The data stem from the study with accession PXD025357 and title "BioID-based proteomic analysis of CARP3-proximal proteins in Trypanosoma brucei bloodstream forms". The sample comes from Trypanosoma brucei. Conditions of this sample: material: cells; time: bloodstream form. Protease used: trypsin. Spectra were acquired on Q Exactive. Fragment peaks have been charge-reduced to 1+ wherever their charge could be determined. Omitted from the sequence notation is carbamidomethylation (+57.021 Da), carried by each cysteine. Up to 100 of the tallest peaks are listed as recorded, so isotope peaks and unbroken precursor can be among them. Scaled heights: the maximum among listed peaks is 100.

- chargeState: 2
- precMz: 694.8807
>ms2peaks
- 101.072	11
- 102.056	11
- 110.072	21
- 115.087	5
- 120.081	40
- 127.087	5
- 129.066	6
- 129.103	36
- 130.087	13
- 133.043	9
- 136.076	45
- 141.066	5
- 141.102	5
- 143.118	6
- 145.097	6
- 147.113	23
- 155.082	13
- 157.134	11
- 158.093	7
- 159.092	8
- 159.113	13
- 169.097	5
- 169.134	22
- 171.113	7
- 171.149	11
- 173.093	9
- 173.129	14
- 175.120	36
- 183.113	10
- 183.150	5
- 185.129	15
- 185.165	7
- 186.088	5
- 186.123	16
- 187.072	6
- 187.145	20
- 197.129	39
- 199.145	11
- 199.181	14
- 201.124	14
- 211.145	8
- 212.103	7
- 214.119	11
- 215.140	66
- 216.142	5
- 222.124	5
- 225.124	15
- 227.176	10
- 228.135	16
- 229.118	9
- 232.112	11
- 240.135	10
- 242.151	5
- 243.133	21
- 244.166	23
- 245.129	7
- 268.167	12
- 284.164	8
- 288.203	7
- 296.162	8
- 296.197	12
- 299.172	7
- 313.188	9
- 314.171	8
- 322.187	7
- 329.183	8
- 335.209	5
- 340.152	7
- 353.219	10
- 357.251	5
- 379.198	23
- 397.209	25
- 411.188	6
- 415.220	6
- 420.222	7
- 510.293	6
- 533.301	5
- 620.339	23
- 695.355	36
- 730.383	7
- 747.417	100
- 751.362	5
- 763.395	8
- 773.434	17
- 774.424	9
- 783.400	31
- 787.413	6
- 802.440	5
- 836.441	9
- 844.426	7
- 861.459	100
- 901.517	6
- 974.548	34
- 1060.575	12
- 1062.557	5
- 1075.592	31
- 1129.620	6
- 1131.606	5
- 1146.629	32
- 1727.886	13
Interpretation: ELATINPQSIFR
Probability correct: 99%
Mods: none
Chemical formula: C62H101N17O19
Calculated monoisotopic mass: 1387.7460 Da
Matched intensity: 40%
Backbone bonds with an ion: 7 of 11
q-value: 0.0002
From protein: Endosomal trafficking protein RME-8, putative (Tb06.2N9.230, Q584Z0)
Residues: 51-62
Taxon: Trypanosoma brucei
Measured neutral mass: 1387.747 Da
Fragment matches: [(175.120, "y1"), (322.187, "y2"), (747.417, "y6"), (861.459, "y7"), (974.548, "y8"), (1075.592, "y9"), (1146.629, "y10"), (243.133, "b2"), (314.171, "b3"), (415.220, "b4"), (158.093, "y1-NH3"), (730.383, "y6-NH3"), (844.426, "y7-NH3"), (225.124, "b2-H2O"), (296.162, "b3-H2O"), (397.209, "b4-H2O"), (510.293, "b5-H2O"), (102.056, "a1"), (215.140, "a2"), (329.183, "int(TIN)"), (101.072, "immonium Q"), (120.081, "immonium F"), (216.142, "a2 M+1")]